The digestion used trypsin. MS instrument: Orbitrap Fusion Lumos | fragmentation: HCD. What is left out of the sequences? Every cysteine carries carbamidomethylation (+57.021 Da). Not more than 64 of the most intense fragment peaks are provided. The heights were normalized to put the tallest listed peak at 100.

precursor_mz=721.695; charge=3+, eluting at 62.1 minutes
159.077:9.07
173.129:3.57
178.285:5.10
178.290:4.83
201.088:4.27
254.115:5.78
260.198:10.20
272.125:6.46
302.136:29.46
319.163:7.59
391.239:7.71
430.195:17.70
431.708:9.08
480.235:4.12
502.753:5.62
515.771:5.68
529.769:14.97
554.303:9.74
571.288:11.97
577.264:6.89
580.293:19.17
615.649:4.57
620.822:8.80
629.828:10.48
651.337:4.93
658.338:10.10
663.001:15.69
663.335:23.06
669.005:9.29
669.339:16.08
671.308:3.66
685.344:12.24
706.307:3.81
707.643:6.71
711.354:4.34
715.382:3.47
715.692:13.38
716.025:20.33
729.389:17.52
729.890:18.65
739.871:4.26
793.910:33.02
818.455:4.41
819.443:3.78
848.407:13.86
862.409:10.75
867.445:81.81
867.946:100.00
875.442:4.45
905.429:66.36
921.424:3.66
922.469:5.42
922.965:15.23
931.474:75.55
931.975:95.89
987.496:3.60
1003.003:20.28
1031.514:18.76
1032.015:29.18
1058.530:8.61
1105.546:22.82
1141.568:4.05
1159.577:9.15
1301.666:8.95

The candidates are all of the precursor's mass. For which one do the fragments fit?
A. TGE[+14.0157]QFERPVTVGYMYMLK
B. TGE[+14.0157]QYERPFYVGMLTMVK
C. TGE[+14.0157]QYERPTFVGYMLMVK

A: TGE[+14.0157]QFERPVTVGYMYMLK. b and y ions with a match: 31 for A, 7 for B and 7 for C.

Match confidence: 0.90
Fragment ions: 159.077 b(2), 201.088 internal GE[+14.0157], 254.115 internal E[+14.0157]Q-H2O, 260.198 y(2), 272.125 internal E[+14.0157]Q, 302.136 b(3), 391.239 y(3), 430.195 b(4), 431.708 b(7)++, 480.235 b(8)++, 502.753 y(8)++, 529.769 b(9)++, 554.303 y(4), 571.288 b(10)-H2O++, 577.264 b(5), 580.293 b(10)++, 620.822 b(11)-H2O++, 629.828 b(11)++, 651.337 y(11)++, 658.338 b(12)++, 669.005 y(16)+++, 669.339 y(16)+++ isotope, 685.344 y(5), 706.307 b(6), 715.692 p-H2O+++, 716.025 p-NH3+++, 729.389 y(12)++, 729.890 y(12)++ isotope, 739.871 b(13)++, 793.910 y(13)++, 848.407 y(6), 862.409 b(7), 867.445 y(14)++, 867.946 y(14)++ isotope, 905.429 y(7), 922.469 y(15)-H2O++, 922.965 y(15)-NH3++, 931.474 y(15)++, 931.975 y(15)++ isotope, 1003.003 y(16)++, 1031.514 y(17)++, 1032.015 y(17)++ isotope, 1058.530 b(9), 1105.546 y(9), 1141.568 b(10)-H2O, 1159.577 b(10), 1301.666 y(11)